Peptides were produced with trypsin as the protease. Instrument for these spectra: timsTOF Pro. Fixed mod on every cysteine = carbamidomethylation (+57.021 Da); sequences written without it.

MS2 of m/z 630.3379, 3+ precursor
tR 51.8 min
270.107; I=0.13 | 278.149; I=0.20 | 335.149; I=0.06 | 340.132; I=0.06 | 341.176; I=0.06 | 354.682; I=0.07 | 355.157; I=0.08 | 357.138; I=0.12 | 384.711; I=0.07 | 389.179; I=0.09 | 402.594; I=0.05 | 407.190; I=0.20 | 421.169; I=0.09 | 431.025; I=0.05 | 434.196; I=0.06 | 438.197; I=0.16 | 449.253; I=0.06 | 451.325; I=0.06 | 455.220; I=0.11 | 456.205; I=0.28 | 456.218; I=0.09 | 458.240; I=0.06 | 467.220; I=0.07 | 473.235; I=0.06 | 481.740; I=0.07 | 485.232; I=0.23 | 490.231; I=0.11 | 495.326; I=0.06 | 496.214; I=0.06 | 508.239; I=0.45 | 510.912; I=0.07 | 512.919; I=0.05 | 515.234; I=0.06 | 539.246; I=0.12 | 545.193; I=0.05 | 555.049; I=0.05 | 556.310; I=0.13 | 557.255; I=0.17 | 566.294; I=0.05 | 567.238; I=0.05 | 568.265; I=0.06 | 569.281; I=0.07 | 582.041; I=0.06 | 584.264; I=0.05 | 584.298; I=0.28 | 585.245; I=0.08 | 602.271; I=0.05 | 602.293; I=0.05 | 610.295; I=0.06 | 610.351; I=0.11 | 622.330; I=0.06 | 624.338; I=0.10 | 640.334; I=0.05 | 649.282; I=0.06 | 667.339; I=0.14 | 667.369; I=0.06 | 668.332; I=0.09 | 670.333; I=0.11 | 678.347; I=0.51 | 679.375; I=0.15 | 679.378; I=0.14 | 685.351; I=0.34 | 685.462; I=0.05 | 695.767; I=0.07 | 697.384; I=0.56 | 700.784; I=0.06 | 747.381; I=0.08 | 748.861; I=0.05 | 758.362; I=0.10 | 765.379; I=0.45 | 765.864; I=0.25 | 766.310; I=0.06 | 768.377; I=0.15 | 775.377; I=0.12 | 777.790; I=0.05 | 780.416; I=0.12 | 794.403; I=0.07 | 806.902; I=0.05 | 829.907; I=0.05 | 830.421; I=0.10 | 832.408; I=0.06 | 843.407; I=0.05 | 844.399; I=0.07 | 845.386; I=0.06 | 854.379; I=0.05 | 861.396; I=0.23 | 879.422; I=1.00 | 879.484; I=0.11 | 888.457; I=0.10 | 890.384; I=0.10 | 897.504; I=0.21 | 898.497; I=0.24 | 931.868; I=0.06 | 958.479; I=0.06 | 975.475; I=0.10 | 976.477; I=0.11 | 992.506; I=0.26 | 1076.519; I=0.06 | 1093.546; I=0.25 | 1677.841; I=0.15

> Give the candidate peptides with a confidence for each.
LVKPGDSVTLNSGLTEMK
Estimated probability: 99%
Runners-up: -

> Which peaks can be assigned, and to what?
| m/z | ion |
|---|---|
| 879.42 | y8 |
| 697.38 | b7 |
| 678.35 | y6 |
| 508.24 | y4 |
| 765.38 | y7 |
| 456.21 | internal-PGDSV |
| 992.51 | y9 |
| 765.86 | y15-H2O 2+ |
| 1093.55 | y10 |
| 861.40 | y8-H2O |
| 897.50 | b9 |
| 407.19 | y3 |
| 278.15 | y2 |
| 557.26 | internal-PGDSVT |
| 679.38 | b7-H2O |
| 270.11 | internal-PGD |
| 357.14 | internal-PGDS |
| 879.48 | b9-H2O |
| 610.35 | b6 |
| 490.23 | y4-H2O |
| 976.48 | y9-NH3 13C |
| 624.34 | precursor-H2O 3+ |
| 830.42 | y16-NH3 2+ |
| 888.46 | y17 2+ |
| 975.48 | y9-NH3 |
| 389.18 | y3-H2O |
| 747.38 | y7-H2O |
| 449.25 | b9 2+ |
| 1076.52 | y10-NH3 |
| 495.33 | b5 |
| 640.33 | y12 2+ |
| 829.91 | y16-H2O 2+ |

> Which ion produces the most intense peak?
The peak at m/z 879.422 is the ion y8, which here means the last 8 residues (NSGLTEMK), charge 1+.